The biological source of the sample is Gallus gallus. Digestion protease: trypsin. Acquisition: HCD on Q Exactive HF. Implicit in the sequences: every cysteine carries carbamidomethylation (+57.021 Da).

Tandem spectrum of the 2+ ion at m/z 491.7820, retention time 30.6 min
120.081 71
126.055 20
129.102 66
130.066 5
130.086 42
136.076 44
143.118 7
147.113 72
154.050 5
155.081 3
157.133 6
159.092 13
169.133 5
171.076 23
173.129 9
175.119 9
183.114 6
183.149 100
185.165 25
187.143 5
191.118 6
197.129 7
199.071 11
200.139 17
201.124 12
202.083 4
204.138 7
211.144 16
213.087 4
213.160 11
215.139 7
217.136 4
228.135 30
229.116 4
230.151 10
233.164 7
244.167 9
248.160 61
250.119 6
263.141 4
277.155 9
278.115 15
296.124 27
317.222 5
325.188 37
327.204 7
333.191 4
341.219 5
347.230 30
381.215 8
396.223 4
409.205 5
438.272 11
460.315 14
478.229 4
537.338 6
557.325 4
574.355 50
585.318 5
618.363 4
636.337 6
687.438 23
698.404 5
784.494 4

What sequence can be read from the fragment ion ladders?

The precursor sits at m/z 491.7820 with charge 2+, so the neutral mass is 981.549 Da.

y-ion ladder, read starting at the C-terminus, from H2O plus a proton (19.018):
y1 147.113: +128.095 = K
y2 248.160: +101.047 = T
y3 347.230: +99.070 = V
y4 460.315: +113.085 = L/I
y5 574.355: +114.040 = N
y6 687.438: +113.083 = L/I
y7 784.494: +97.056 = P
Last y -> MH+ (whole peptide): 198.06 = a gap that this step does not resolve

Take a proton (1.007) as the start and read the b series from the N-terminus:
b 199.071: +198.064 = a gap that this step does not resolve
b 296.124: +97.053 = P
b 409.205: +113.081 = L/I
b 636.337: +227.132 = a gap that fits A + R, or L/I + N, or Q + V (order open)
From the end of the b ladder to the whole peptide (MH+, less water): 328.21 = a gap that this step does not resolve

These singly charged ions give only part of the sequence: [198.064 Da]PLNLVTK. Each L may be isoleucine.

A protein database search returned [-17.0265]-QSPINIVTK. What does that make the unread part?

Gap 198.064 -> [-17.0265]-QS (198.064)
The peptide's calculated mass is 981.549 Da.

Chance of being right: 0.99
Labelled peaks: 129.102 is y1-H2O, 130.086 is y1-NH3, 147.113 is y1, 171.076 is a2, 199.071 is b2, 230.151 is y2-H2O, 248.160 is y2, 278.115 is b3-H2O, 296.124 is b3, 325.188 is internal-PIN, 327.204 is internal-NIV, 341.219 is internal-INI, 347.230 is y3, 381.215 is a4, 409.205 is b4, 438.272 is internal-PINI, 460.315 is y4, 537.338 is internal-PINIV, 557.325 is y5-NH3, 574.355 is y5, 636.337 is b6, 687.438 is y6, 784.494 is y7